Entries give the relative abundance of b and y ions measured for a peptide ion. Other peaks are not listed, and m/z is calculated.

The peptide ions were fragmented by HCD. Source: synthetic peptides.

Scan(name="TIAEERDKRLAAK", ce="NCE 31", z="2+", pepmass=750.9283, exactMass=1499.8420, productMz=np.array([215.139, 218.150, 402.271, 479.301, 543.823, 550.296, 558.372, 642.357, 677.875, 686.467, 801.494, 815.389]), ab=np.array([6, 5, 5, 12, 30, 14, 17, 6, 18, 100, 6, 89]), assignment=["b(2)", "y(2)", "y(4)", "y(8)^2", "y(9)^2", "b(9)^2", "y(5)", "b(11)^2", "b(12)^2", "y(6)", "y(7)", "b(7)"])

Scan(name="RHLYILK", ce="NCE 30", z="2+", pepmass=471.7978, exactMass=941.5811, productMz=np.array([147.113, 260.197, 285.661, 294.167, 342.203, 373.281, 393.747, 398.745, 407.251, 536.344, 570.315, 649.428, 683.399, 786.487, 796.483]), ab=np.array([56, 37, 22, 4, 19, 6, 1, 3, 15, 5, 69, 2, 100, 2, 51]), assignment=["y(1)", "y(2)", "b(4)^2", "b(2)", "b(5)^2", "y(3)", "y(6)^2", "b(6)^2", "b(3)", "y(4)", "b(4)", "y(5)", "b(5)", "y(6)", "b(6)"])

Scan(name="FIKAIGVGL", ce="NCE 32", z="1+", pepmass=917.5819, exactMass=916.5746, productMz=np.array([261.160, 389.255, 460.292, 573.376, 630.397, 657.429]), ab=np.array([19, 17, 100, 18, 10, 14]), assignment=["b(2)", "b(3)", "b(4)", "b(5)", "b(6)", "y(7)"])

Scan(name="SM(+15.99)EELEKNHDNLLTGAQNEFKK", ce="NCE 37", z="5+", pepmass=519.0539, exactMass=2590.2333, productMz=np.array([147.113, 211.642, 235.075, 275.208, 333.184, 364.117, 397.214, 410.508, 422.276, 432.732, 448.523, 461.243, 486.217, 489.216, 493.160, 511.767, 551.319, 557.745, 568.309, 606.244, 615.259, 665.362, 672.280, 728.822, 735.287, 785.364, 793.420, 864.457, 921.479, 1022.527]), ab=np.array([67, 3, 73, 59, 5, 33, 12, 10, 70, 30, 36, 65, 8, 13, 38, 100, 37, 7, 9, 14, 36, 86, 89, 36, 5, 8, 33, 26, 39, 23]), assignment=["y(1)", "y(3)^2", "b(2)", "y(2)", "y(5)^2", "b(3)", "y(6)^2", "b(10)^3", "y(3)", "y(7)^2", "b(11)^3", "y(8)^2", "b(12)^3", "b(8)^2", "b(4)", "y(9)^2", "y(4)", "b(9)^2", "y(10)^2", "b(5)", "b(10)^2", "y(5)", "b(11)^2", "b(12)^2", "b(6)", "b(13)^2", "y(6)", "y(7)", "y(8)", "y(9)"])

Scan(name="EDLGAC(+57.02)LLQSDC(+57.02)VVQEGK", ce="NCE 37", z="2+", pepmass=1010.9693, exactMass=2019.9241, productMz=np.array([147.113, 204.134, 245.077, 333.177, 358.161, 461.235, 560.304, 819.403, 934.430, 1021.462, 1149.521]), ab=np.array([29, 71, 65, 53, 30, 96, 100, 23, 29, 29, 25]), assignment=["y(1)", "y(2)", "b(2)", "y(3)", "b(3)", "y(4)", "y(5)", "y(7)", "y(8)", "y(9)", "y(10)"])

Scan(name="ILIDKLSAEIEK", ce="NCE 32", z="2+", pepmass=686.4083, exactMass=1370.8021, productMz=np.array([147.113, 227.175, 276.155, 340.259, 389.239, 455.286, 459.269, 492.292, 516.782, 518.282, 573.324, 583.381, 589.319, 629.866, 676.351, 696.465, 783.497, 789.435, 854.535, 917.530, 983.577, 1032.557, 1096.661, 1145.641, 1225.704, 1258.725]), ab=np.array([26, 100, 22, 5, 15, 8, 15, 2, 23, 9, 51, 11, 14, 47, 59, 13, 3, 59, 3, 35, 16, 76, 5, 66, 4, 5]), assignment=["y(1)", "b(2)", "y(2)", "b(3)", "y(3)", "b(4)", "y(8)^2", "b(9)^2", "y(9)^2", "y(4)", "y(10)^2", "b(5)", "y(5)", "y(11)^2", "y(6)", "b(6)", "b(7)", "y(7)", "b(8)", "y(8)", "b(9)", "y(9)", "b(10)", "y(10)", "b(11)", "y(11)"])

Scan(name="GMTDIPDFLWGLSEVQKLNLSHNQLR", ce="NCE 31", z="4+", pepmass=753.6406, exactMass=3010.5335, productMz=np.array([175.119, 189.069, 288.203, 290.117, 334.185, 377.701, 405.144, 416.262, 434.243, 483.948, 518.228, 530.305, 547.807, 555.973, 593.667, 611.854, 612.674, 667.363, 674.701, 675.884, 725.418, 754.395, 761.418, 789.939, 799.761, 832.112, 833.455, 867.480, 869.806, 877.376, 889.997, 918.508, 981.522, 1011.548, 1068.090, 1094.607, 1141.624, 1199.137, 1222.702, 1247.664, 1350.760, 1449.828]), ab=np.array([8, 47, 2, 18, 3, 3, 43, 3, 1, 1, 23, 7, 3, 3, 2, 6, 5, 11, 12, 5, 9, 23, 6, 8, 3, 100, 39, 5, 9, 1, 13, 78, 9, 64, 14, 6, 10, 8, 2, 17, 2, 1]), assignment=["y(1)", "b(2)", "y(2)", "b(3)", "y(5)^2", "y(6)^2", "b(4)", "y(3)", "y(7)^2", "y(12)^3", "b(5)", "y(4)", "y(9)^2", "y(14)^3", "y(15)^3", "y(10)^2", "y(16)^3", "y(5)", "y(17)^3", "y(11)^2", "y(12)^2", "y(6)", "y(19)^3", "y(13)^2", "y(20)^3", "y(21)^3", "y(14)^2", "y(7)", "y(22)^3", "b(8)", "y(15)^2", "y(16)^2", "y(8)", "y(17)^2", "y(18)^2", "y(9)", "y(19)^2", "y(20)^2", "y(10)", "y(21)^2", "y(11)", "y(12)"])

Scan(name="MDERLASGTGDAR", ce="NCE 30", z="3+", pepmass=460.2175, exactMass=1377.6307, productMz=np.array([175.119, 209.606, 246.156, 247.075, 260.130, 266.613, 288.640, 323.155, 358.673, 361.183, 402.189, 418.204, 502.268, 519.252, 532.218, 566.789, 576.274, 624.302, 645.302, 663.306, 716.340, 803.372, 847.427, 860.393]), ab=np.array([13, 1, 96, 7, 5, 2, 1, 11, 2, 6, 1, 30, 7, 11, 6, 47, 20, 100, 10, 22, 11, 3, 2, 7]), assignment=["y(1)", "y(4)^2", "y(2)", "b(2)", "y(5)^2", "b(4)^2", "y(6)^2", "b(5)^2", "b(6)^2", "y(3)", "b(7)^2", "y(4)", "y(10)^2", "y(5)", "b(4)", "y(11)^2", "y(6)", "y(12)^2", "b(5)", "y(7)", "b(6)", "b(7)", "y(9)", "b(8)"])